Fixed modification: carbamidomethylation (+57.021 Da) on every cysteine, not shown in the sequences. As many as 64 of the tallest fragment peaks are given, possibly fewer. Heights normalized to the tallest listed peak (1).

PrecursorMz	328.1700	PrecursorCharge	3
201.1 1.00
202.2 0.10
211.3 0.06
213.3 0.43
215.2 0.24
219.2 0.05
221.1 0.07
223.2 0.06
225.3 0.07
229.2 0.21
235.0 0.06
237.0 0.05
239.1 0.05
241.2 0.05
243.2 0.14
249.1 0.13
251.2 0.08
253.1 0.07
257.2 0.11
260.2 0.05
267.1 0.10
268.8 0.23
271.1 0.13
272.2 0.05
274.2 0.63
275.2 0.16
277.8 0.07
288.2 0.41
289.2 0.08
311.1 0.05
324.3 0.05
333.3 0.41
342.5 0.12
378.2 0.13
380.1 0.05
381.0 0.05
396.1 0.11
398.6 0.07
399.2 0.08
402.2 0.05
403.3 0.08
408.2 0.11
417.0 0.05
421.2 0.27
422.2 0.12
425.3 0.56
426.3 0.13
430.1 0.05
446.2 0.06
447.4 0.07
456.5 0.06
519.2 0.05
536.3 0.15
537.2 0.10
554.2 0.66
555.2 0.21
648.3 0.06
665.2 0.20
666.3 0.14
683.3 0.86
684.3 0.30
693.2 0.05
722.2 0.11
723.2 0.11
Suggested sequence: ADLEEHLR
Assignment confidence: 0.99
Calculated monoisotopic mass: 981.4880 Da | Precursor mass error: +0.2 ppm | Matched intensity: 38% | Measured neutral mass: 981.488 Da
Assigned peaks: 213.3 [y3²⁺]; 215.2 [b4²⁺]; 277.8 [y4²⁺]; 288.2 [y2]; 342.5 [y5²⁺]; 408.2 [y3-NH3]; 425.3 [y3]; 426.3 [y3 M+1]; 554.2 [y4]; 555.2 [y4 M+1]; 683.3 [y5]; 684.3 [y5 M+1]

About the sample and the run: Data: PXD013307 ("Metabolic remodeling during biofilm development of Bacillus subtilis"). The material is from Bacillus subtilis subsp. subtilis NCIB 3610 = ATCC 6051 = DSM 10. Sample details: strain: NCIB 3610; material: pellicle biofilm cells; time: 28 h. Proteolysis: trypsin. Fragmentation was carried out by HCD. MS2 resolution: low (0.5 m/z tolerance).